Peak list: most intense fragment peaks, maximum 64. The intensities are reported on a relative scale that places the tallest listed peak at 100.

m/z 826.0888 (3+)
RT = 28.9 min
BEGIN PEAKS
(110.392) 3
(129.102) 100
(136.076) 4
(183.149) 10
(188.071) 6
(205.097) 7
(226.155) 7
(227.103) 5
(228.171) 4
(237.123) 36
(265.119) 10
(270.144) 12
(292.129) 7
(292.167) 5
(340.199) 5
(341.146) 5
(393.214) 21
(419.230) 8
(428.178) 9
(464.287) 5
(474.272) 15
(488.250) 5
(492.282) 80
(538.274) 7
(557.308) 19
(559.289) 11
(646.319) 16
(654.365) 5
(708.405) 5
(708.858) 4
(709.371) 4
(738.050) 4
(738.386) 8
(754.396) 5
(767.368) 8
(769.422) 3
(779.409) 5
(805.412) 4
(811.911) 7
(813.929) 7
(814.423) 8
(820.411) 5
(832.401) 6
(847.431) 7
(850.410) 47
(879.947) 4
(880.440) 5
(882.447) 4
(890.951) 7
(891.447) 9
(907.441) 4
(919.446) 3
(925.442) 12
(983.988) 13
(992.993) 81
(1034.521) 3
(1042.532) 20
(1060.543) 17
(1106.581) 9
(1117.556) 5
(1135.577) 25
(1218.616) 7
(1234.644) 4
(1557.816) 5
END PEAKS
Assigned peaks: {"imm Y": 136.076, "y(1)": 205.097, "internal PK": 226.155, "internal PE": 227.103, "internal KV": 228.171, "a(2)": 237.123, "b(2)": 265.119, "y(2)": 292.129, "internal YK": 292.167, "internal PGGK": 340.199, "internal PEN": 341.146, "b(3)": 393.214, "internal PENS": 428.178, "a(4)": 464.287, "b(4)-18": 474.272, "internal PKFD": 488.250, "b(4)": 492.282, "internal PKFDA": 559.289, "internal PKFDAS": 646.319, "b(14)(2+)": 708.858, "y(21)(3+)": 738.050, "y(21)(3+) 13C": 738.386, "y(15)(2+)": 779.409, "b(16)-17(2+)": 805.412, "b(16)(2+)": 813.929, "precursor-17(3+)": 820.411, "y(7)-18": 832.401, "y(7)": 850.410, "y(17)(2+)": 879.947, "b(8)": 919.446, "y(19)-18(2+)": 983.988, "y(19)(2+)": 992.993, "y(20)(2+)": 1042.532, "y(9)": 1060.543, "y(21)(2+)": 1106.581, "y(11)": 1218.616, "y(15)": 1557.816}
Peptide call: TYKVPENSPGGKGTPIPKFDASW
Conf.: good
Also possible: none in contention
Mods: none
Calculated monoisotopic mass: 2475.2434 Da
Error: +0.5 ppm
Intensity explained: 63%
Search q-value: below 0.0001
Protein: Sulfatase (Amuc_1074, B2UR15)
Precursor neutral mass: 2475.245 Da

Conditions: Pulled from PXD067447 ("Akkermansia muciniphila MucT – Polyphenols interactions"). Biological source: Akkermansia muciniphila ATCC BAA-835. Recorded for this sample: strain: MucT (ATCC BAA-835); material: cells; medium: basal medium; treatment: vehicle control; time: 12 h. The digestion used trypsin. Spectra from Orbitrap Exploris 480, fragmentation method HCD.